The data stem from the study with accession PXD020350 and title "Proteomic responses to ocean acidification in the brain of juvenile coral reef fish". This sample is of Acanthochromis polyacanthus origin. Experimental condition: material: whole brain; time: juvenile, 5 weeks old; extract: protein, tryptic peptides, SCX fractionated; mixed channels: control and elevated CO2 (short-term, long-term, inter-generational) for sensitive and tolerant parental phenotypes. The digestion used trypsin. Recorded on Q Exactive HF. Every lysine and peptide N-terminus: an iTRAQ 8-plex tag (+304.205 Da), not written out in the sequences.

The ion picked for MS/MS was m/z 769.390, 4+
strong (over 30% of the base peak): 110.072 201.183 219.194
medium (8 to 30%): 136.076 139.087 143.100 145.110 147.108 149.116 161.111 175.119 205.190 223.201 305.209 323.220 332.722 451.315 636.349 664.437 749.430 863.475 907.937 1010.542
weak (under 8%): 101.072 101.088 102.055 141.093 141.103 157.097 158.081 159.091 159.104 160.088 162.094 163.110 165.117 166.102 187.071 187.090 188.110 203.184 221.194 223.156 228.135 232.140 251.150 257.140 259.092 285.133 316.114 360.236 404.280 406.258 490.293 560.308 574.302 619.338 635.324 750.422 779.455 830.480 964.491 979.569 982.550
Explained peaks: imm. E (102.055), imm. H (110.072), internal GE (187.071), internal HI-CO (223.156), internal IN (228.135), internal HI (251.150), internal FH-CO (257.140), internal EE (259.092), internal FH (285.133), whole tag (305.209), internal GEE (316.114), y3(2+) (332.722), b1 (406.258), y1 (451.315), y6(2+) (490.293), b7(2+) (574.302), y8(2+) (619.338), b3 (636.349), y3 (664.437), b4 (749.430), y4 (779.455), b5 (863.475), y13(2+) (907.937), y6 (979.569), a6 (982.550), b6 (1010.542)
Potential peptides:
1. TTEINFHIGEEFDEETVDGRK [0.99]
PTMs: only the fixed ones
Molecular formula: C120[13C]14H208N34[15N]2O46
Theoretical neutral mass: 3073.5454 Da
Matched intensity: 48%
Backbone bonds with an ion: 12 of 20
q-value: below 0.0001
Precursor neutral mass: 3073.531 Da
Stretches of unproven order: T2-E3, G9-D13, T16-V17, G19-R20